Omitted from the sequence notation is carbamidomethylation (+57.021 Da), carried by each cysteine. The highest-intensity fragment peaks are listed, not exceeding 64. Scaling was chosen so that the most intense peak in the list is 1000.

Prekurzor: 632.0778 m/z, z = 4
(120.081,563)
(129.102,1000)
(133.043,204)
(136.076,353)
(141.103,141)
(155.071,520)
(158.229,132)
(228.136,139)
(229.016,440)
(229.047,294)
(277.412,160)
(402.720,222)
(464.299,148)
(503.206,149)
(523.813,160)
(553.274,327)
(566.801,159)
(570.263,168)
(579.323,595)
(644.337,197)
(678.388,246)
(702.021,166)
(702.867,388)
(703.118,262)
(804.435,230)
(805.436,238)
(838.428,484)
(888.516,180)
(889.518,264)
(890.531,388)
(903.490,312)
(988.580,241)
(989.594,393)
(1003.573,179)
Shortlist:
- KKYQLNLPPYPDTECVYRLQ (prob. 90%)
Modifications: only the fixed ones
Error: +1.4 ppm
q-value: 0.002
Source protein: NAD(P)H-hydrate epimerase (NAXE, Q8NCW5)
Protein positions: 269-288
Organism: Homo sapiens
Order not shown by the fragments: Y3-L7, P8-E14, Y17-Q20
Fragment assignments: b2++ = 129.10; C(cam) immonium = 133.04; Y immonium = 136.08; y4 = 579.32; y5 = 678.39; y6 = 838.43; b7 = 888.52

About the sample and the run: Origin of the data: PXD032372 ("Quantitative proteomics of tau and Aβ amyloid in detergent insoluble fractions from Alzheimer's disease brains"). The material is from Homo sapiens. 1% sarkosyl extraction of frontal cortex, 100,000g pellet, trypsin or Lys-N digestion, stable isotope labelled standards, label-free LC-MS/MS on Orbitrap. Sample conditions: material: frontal cortex; clinical group: Alzheimer's disease. The proteins were cleaved with Lys-N. Instrument: Orbitrap Eclipse (fragmentation by HCD).